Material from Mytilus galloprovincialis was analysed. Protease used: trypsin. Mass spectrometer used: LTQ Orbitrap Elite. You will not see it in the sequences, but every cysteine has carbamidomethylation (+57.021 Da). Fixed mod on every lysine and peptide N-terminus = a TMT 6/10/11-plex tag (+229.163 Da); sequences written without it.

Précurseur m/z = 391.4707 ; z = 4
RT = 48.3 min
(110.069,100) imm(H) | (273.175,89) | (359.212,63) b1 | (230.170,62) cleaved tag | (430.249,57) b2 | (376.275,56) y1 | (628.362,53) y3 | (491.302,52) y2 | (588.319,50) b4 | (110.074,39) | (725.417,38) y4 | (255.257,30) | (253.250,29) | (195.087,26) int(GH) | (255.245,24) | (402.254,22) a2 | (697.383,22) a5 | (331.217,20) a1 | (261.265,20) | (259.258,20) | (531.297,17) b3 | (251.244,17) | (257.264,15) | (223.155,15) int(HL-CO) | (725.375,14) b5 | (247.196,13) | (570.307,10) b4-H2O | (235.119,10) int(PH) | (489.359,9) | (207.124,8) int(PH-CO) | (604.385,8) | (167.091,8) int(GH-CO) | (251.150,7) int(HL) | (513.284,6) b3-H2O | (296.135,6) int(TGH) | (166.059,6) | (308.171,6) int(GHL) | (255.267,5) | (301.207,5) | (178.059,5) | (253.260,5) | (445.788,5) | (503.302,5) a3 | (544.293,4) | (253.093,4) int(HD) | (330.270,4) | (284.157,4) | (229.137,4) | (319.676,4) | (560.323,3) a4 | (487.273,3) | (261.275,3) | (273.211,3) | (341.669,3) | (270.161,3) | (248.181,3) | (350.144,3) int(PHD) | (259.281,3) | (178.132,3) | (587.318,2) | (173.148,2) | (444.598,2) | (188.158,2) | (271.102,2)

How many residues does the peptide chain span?
10 residues.

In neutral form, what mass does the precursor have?
Subtract 1.00728 from the m/z and multiply the result by 4: 1561.854 Da.

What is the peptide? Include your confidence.
1) EATGHLPHDK: near certain, 99%

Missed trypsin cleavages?
No, none.

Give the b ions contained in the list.
b1, b2, b3, b4 and b5.

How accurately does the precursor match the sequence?
Since the calculated m/z is 391.4727, the error works out to -5.2 ppm.

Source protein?
Endoplasmic reticulum resident protein 44 (MGAL_10B003642, A0A8B6H228), residues 382 to 391.